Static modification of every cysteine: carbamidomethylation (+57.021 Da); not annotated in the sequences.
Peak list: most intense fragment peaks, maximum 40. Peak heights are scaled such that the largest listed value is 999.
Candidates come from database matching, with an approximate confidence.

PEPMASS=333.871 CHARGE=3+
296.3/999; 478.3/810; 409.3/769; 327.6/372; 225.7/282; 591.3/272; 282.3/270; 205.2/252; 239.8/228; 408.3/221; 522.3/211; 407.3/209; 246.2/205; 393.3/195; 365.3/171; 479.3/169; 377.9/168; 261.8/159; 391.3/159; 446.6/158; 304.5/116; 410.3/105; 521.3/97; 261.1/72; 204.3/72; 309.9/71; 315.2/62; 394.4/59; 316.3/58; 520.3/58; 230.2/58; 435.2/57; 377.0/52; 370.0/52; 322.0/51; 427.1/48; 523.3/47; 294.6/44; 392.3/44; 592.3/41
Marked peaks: b4^2 = 239.8 | y4^2 = 261.8 | b3 = 365.3 | y3 = 407.3 | b4 = 478.3 | b4 iso1 = 479.3 | y4 = 522.3 | y4 iso1 = 523.3
Leading candidate: VKHLDFLK (prob. 90%)
Calculated mass: 998.5913 Da | Matched intensity: 27% | Measured neutral mass: 998.591 Da | Order not fixed by the main ion series: V1-H3, F6-K8

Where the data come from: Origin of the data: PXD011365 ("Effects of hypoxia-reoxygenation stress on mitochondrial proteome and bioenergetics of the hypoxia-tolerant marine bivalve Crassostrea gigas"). The sample derives from Magallana gigas. Sample conditions: material: gill mitochondria; extract: phosphoprotein-enriched mitochondrial proteins. Enzymatic digestion was performed using trypsin. Fragment masses are of low resolution, good to about 0.5 m/z.